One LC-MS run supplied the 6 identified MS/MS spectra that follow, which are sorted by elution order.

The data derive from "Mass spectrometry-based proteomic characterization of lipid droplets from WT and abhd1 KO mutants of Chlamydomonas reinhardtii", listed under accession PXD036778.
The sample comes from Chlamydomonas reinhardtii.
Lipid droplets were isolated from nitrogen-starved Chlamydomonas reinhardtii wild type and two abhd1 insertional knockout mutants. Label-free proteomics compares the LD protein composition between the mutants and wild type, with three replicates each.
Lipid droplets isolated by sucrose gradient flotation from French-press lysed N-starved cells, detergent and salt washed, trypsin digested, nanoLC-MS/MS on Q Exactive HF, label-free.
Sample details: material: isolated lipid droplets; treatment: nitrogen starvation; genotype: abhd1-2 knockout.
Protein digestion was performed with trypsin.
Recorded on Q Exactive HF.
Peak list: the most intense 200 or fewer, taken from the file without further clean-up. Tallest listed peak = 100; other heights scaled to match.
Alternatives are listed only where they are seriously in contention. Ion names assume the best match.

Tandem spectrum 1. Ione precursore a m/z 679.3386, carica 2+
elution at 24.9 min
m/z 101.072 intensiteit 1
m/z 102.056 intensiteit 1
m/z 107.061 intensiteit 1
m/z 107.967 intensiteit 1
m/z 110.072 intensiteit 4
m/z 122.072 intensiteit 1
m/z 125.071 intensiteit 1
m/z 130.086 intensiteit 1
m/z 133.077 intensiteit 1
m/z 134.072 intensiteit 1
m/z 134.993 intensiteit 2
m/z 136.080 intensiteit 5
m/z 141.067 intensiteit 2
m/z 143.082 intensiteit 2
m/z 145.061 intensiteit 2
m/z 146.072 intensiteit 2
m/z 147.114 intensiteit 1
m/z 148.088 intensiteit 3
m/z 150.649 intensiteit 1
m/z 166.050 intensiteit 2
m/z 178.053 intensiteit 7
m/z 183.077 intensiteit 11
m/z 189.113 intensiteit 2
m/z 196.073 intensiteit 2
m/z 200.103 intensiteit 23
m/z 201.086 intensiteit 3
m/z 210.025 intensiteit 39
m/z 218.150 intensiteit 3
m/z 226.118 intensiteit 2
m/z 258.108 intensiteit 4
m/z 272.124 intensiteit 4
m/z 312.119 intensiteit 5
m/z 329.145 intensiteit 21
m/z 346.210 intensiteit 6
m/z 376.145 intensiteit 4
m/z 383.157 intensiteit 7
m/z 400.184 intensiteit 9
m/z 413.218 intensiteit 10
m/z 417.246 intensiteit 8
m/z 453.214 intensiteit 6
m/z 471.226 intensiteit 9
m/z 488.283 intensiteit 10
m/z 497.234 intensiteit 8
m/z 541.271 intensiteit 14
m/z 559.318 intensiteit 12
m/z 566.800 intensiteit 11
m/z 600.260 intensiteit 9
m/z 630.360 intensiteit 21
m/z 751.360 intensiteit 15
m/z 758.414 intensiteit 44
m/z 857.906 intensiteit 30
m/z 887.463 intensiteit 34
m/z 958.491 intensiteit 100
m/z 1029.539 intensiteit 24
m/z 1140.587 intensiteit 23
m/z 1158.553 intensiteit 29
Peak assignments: 147.114 y1; 218.150 y2; 346.210 y3; 417.246 y4; 488.283 y5; 559.318 y6; 630.360 y7; 758.414 y9; 887.463 y10; 958.491 y11; 1029.539 y12; 1158.553 y13; 200.103 b2; 329.145 b3; 400.184 b4; 471.226 b5; 600.260 b6; 130.086 y1-NH3; 1140.587 y13-H2O; 183.077 b2-NH3; 312.119 b3-NH3; 383.157 b4-NH3; 453.214 b5-H2O; 143.082 int AA; 201.086 int EA; 258.108 int QE; 272.124 int EAA; 101.072 imm. Q; 102.056 imm. E
Proposed peptide: AQEAAEGAAAAAQAK
Conf.: 0.99
Runners-up: none
PTMs: none
Chemical formula: C55H92N18O22
Bond coverage: 12 of 14
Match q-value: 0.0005
From protein: ADP-ribosylglycohydrolase (CHLRE_11g477950v5, A0A2K3D8I0)
Location: 554-568
Species: Chlamydomonas reinhardtii
Observed mass: 1356.663 Da
Order taken from the database: A1-Q2, G7-A8

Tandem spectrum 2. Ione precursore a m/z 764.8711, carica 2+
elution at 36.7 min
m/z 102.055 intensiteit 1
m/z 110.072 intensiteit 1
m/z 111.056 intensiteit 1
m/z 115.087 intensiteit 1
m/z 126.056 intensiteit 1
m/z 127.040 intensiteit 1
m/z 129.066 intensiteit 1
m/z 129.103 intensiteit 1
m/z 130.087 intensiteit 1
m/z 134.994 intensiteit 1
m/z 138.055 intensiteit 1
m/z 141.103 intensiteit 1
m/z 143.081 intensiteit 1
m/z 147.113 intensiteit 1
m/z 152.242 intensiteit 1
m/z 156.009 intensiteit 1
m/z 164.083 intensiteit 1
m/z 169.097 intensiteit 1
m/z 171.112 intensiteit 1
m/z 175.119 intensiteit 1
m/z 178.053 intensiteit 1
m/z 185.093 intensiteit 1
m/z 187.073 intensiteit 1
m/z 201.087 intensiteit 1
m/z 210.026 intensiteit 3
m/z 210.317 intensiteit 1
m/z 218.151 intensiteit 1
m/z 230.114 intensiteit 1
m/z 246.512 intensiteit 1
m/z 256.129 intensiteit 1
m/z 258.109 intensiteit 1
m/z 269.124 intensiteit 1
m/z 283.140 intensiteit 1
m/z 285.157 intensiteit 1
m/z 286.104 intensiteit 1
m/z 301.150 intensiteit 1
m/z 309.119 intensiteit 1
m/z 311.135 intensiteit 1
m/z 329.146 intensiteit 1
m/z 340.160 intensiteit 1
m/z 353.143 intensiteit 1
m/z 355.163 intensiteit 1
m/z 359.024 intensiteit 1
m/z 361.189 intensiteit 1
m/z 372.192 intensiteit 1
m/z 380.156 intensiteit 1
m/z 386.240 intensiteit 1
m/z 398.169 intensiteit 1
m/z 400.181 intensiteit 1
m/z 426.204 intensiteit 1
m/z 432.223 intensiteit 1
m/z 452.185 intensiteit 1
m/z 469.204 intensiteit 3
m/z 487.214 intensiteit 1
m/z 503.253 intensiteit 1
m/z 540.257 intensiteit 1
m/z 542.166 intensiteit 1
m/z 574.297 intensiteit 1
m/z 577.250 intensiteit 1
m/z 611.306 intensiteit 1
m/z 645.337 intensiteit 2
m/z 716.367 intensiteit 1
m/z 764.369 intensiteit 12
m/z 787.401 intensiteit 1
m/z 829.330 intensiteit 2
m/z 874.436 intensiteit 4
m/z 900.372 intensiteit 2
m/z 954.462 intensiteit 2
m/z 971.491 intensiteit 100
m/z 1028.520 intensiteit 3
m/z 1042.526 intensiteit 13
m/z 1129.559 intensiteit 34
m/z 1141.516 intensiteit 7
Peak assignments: 175.119 y1; 432.223 y4; 503.253 y5; 574.297 y6; 645.337 y7; 716.367 y8; 787.401 y9; 874.436 y10; 971.491 y11; 1042.526 y12; 1129.559 y13; 143.081 b2; 329.146 b4; 400.181 b5; 487.214 b6; 954.462 y11-NH3; 311.135 b4-H2O; 469.204 b6-H2O; 115.087 a2; 301.150 a4; 129.066 int GA; 141.103 int AP-CO; 169.097 int AP; 185.093 int PS; 187.073 int EG; 201.087 int AE; 230.114 int ASA; 256.129 int SAP; 258.109 int AEG; 285.157 int AAAA; 102.055 imm. E
Proposed peptide: AAEGASAPSAAAAAAADR
Conf.: 0.90
Runners-up: none
PTMs: none
Chemical formula: C61H101N21O25
Bond coverage: 13 of 17
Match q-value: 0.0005
From protein: RING-type domain-containing protein (CHLRE_10g453350v5, A0A2K3DBC3)
Location: 275-292
Species: Chlamydomonas reinhardtii
Observed mass: 1527.728 Da
Order taken from the database: E3-G4, A15-D17

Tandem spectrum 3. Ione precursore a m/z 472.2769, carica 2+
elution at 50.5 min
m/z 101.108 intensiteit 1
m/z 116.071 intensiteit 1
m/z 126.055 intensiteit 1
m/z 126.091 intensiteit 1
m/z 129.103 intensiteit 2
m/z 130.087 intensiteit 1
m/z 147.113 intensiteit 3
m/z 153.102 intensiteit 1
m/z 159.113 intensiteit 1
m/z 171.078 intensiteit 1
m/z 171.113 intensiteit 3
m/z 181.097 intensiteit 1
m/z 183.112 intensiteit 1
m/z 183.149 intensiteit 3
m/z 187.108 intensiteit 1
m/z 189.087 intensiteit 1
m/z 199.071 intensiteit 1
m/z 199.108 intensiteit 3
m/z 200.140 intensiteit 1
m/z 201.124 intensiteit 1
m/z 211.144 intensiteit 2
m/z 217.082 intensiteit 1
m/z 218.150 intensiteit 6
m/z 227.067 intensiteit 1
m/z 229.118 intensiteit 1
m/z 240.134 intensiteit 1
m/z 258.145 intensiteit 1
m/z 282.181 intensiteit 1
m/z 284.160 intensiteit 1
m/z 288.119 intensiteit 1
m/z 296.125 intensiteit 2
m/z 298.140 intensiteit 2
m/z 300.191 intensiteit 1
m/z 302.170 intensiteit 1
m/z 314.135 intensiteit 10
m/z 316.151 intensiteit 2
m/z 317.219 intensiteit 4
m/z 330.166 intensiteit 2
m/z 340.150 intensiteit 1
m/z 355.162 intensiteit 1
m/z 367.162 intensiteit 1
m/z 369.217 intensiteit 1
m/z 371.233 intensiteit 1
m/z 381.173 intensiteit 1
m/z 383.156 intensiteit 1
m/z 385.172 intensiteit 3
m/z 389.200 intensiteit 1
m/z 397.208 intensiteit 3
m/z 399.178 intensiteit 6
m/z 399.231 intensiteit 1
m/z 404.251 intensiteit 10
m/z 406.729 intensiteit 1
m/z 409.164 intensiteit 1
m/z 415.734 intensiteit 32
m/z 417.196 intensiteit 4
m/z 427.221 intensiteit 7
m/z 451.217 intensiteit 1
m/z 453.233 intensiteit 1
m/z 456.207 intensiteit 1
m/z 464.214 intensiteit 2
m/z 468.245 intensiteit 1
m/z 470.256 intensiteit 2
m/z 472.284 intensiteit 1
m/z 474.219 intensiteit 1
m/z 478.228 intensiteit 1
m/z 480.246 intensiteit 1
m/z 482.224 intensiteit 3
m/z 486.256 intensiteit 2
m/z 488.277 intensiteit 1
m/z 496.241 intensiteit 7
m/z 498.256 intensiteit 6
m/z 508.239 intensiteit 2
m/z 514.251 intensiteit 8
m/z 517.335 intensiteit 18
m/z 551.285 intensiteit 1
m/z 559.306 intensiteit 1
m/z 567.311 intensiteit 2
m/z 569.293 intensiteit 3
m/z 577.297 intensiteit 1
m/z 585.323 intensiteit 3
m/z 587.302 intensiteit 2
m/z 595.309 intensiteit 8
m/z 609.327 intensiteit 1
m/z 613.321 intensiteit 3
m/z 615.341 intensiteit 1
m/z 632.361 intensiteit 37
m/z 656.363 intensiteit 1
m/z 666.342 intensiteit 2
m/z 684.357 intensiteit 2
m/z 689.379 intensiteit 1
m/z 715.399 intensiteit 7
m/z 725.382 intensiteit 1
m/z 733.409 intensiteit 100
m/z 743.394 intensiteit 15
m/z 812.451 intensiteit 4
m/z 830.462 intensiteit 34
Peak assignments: 147.113 y1; 218.150 y2; 317.219 y3; 404.251 y4; 517.335 y5; 632.361 y6; 733.409 y7; 830.462 y8; 415.734 y8++; 211.144 b2; 427.221 b4; 129.103 y1-H2O; 130.087 y1-NH3; 200.140 y2-H2O; 201.124 y2-NH3; 300.191 y3-NH3; 615.341 y6-NH3; 715.399 y7-H2O; 812.451 y8-H2O; 406.729 y8-H2O++; 609.327 b6-H2O; 183.149 a2; 159.113 int SV-CO; 171.113 int VA; 181.097 int PT-H2O; 187.108 int SV; 189.087 int TD-CO; 199.071 int TD-H2O; 199.108 int PT; 217.082 int TD; 229.118 int DL; 240.134 int SVA-H2O; 258.145 int SVA; 296.125 int PTD-H2O; 298.140 int DLS-H2O; 314.135 int PTD; 316.151 int DLS; 330.166 int TDL; 417.196 int TDLS; 514.251 int PTDLS; 613.321 int PTDLSV; 101.108 imm. K
Proposed peptide: LPTDLSVAK
Conf.: 0.99
Runners-up: none
PTMs: none
Chemical formula: C42H74N10O14
Bond coverage: 8 of 8
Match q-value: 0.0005
From protein: Uncharacterized protein (CHLRE_09g405500v5, A0A2K3DF70)
Location: 128-136
Species: Chlamydomonas reinhardtii
Observed mass: 942.539 Da
Order taken from the database: none

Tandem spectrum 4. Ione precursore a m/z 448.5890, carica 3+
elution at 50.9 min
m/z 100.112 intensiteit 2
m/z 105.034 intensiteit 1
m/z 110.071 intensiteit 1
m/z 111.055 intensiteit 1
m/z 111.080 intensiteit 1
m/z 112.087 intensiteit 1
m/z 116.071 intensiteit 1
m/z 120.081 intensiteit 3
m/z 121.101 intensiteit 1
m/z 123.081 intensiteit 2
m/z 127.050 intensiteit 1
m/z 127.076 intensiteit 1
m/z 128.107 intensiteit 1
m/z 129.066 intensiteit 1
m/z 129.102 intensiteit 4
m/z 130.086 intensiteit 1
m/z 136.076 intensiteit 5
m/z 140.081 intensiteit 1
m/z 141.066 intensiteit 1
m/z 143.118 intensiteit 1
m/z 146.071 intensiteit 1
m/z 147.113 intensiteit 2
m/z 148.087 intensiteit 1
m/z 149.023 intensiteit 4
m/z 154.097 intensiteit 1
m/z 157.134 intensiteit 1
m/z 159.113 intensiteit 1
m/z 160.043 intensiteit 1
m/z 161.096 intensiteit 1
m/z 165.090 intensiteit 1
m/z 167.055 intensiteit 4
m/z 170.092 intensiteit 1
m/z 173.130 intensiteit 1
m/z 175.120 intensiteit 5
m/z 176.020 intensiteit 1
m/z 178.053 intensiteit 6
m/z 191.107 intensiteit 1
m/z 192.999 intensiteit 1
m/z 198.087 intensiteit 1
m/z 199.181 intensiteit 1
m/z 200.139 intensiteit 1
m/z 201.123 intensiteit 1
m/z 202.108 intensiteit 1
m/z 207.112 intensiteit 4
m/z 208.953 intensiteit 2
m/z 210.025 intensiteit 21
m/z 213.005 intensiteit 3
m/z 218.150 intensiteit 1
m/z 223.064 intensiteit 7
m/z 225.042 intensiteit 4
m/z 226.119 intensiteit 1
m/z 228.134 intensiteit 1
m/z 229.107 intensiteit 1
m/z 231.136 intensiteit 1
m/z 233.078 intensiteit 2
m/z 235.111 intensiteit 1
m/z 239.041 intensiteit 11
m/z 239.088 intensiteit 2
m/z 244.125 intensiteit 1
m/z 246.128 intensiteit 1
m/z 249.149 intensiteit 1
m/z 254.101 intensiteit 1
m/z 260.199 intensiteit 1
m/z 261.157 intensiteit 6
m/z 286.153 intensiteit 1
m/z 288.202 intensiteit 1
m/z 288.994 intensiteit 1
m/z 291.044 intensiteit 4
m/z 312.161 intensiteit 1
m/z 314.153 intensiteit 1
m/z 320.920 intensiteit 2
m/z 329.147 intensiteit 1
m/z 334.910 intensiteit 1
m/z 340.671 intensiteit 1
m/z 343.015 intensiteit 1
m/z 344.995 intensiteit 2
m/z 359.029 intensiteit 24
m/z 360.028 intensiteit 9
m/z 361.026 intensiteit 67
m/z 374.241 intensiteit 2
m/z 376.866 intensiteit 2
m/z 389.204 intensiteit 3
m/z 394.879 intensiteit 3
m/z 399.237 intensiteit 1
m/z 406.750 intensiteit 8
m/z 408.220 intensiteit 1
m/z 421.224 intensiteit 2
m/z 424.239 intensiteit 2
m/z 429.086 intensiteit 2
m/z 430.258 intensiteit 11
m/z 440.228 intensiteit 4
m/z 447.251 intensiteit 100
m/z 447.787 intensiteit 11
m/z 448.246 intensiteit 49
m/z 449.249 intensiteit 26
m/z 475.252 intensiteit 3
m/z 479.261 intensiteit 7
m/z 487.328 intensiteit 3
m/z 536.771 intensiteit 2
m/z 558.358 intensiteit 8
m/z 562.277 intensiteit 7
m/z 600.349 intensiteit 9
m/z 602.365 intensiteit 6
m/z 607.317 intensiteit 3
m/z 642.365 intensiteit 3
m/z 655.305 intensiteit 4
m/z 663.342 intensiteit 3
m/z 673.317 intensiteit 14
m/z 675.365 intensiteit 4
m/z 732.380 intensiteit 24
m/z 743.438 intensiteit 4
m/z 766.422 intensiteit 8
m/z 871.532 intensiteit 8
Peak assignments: 147.113 y1; 261.157 y2; 374.241 y3; 487.328 y4; 558.358 y5; 673.317 b7; 129.102 y1-H2O; 130.086 y1-NH3; 406.750 y8-NH3++; 655.305 b7-H2O
Proposed peptide: KVDGDGTIALINK
Conf.: 0.90
Runners-up: none
PTMs: none
Chemical formula: C58H102N16O20
Bond coverage: 6 of 12
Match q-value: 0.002
From protein: NAD(P)-binding domain-containing protein (CHLRE_06g269050v5, A0A2K3DN68)
Location: 194-206
Species: Chlamydomonas reinhardtii
Observed mass: 1342.745 Da
Order taken from the database: K1-T7

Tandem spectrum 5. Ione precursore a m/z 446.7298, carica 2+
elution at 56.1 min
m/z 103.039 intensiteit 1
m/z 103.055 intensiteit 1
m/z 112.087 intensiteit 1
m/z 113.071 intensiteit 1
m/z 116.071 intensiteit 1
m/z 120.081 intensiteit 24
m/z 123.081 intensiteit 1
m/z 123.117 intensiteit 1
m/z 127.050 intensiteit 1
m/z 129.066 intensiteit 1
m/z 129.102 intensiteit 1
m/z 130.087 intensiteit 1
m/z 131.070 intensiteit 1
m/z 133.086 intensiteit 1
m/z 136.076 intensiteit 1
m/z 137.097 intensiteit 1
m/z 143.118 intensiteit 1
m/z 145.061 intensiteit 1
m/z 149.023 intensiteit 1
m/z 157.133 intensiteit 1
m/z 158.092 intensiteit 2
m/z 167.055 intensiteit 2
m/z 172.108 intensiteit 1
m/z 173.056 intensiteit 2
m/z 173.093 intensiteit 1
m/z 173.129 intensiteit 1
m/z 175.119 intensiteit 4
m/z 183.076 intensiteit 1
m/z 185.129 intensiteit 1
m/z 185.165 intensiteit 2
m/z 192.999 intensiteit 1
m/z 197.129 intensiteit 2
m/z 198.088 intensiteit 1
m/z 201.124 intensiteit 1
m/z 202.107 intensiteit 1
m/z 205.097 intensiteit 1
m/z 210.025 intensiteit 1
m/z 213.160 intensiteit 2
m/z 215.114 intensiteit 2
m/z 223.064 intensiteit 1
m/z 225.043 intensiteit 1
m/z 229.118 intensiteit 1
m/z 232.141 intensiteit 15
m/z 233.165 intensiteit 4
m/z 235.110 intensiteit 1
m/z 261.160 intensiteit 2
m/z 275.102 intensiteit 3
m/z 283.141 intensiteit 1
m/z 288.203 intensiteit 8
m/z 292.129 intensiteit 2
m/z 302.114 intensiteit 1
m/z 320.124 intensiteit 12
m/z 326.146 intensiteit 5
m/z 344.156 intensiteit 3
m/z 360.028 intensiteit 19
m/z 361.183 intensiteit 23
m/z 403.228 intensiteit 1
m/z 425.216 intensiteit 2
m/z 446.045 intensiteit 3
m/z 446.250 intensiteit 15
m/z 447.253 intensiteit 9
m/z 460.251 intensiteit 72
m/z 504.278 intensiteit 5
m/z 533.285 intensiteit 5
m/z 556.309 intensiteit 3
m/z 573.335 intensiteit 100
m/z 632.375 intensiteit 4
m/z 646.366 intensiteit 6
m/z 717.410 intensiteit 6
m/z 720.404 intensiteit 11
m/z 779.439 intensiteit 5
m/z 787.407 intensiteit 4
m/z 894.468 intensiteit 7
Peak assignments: 175.119 y1; 232.141 y2; 361.183 y3; 460.251 y4; 573.335 y5; 720.404 y6; 173.056 b2; 320.124 b3; 158.092 y1-NH3; 215.114 y2-NH3; 344.156 y3-NH3; 556.309 y5-NH3; 302.114 b3-H2O; 145.061 a2; 292.129 a3; 185.165 int LV-CO; 201.124 int VE-CO; 205.097 int GF; 213.160 int LV; 229.118 int VE; 233.165 int FL-CO; 261.160 int FL; 112.087 imm. R-NH3; 120.081 imm. F
Proposed peptide: DGFLVEGR
Conf.: 0.99
Runners-up: none
PTMs: none
Chemical formula: C39H61N11O13
Bond coverage: 6 of 7
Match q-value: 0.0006
Observed mass: 891.445 Da
Order taken from the database: D1-G2

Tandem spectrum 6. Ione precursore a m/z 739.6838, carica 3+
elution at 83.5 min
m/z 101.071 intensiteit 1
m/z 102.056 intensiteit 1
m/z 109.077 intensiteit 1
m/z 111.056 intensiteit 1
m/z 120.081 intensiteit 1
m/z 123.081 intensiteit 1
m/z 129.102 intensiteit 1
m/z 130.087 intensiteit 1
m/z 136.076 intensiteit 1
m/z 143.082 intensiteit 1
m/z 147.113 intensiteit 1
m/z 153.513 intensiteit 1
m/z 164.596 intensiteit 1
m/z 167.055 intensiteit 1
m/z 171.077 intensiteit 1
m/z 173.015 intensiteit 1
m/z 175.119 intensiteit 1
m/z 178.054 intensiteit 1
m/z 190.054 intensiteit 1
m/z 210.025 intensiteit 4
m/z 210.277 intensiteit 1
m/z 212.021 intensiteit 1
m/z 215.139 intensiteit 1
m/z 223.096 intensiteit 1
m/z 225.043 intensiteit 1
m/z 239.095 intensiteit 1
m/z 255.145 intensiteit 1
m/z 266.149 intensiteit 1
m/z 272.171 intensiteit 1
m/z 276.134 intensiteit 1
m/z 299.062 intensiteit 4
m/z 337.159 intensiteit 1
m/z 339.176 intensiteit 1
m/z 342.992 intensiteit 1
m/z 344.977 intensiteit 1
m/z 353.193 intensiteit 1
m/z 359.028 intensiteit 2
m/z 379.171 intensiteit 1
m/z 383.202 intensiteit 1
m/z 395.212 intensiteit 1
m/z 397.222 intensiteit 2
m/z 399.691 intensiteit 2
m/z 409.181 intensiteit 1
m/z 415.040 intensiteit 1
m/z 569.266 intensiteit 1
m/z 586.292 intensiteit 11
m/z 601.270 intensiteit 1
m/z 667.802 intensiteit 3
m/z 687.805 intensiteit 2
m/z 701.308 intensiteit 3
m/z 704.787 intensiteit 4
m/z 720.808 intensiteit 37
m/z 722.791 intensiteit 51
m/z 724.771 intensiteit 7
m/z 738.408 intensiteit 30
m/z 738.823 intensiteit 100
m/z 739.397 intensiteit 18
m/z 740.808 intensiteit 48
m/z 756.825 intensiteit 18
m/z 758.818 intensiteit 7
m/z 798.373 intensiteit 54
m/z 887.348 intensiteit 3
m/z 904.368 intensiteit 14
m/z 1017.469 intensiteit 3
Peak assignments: 175.119 y1; 272.171 y2; 586.292 y5; 701.308 y6; 798.373 y7; 399.691 y7++; 190.054 b1; 904.368 b7; 1017.469 b8; 255.145 y2-NH3; 383.202 y3-NH3; 569.266 y5-NH3; 887.348 b7-NH3; 101.071 imm. Q; 102.056 imm. E
Proposed peptide: [Acetyl]-M[Oxidation]DKDNLELTSTIPDGEQPR
Conf.: 0.90
Runners-up: none
PTMs: acetylation on the N-terminus and oxidation on M1
Chemical formula: C91H149N25O37S
Bond coverage: 8 of 18
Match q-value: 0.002
From protein: RRM domain-containing protein (CHLRE_16g662702v5, A0A2K3CTM9)
Location: 1-19
Species: Chlamydomonas reinhardtii
Observed mass: 2216.030 Da
Order taken from the database: D2-E7, T9-I12, G15-Q17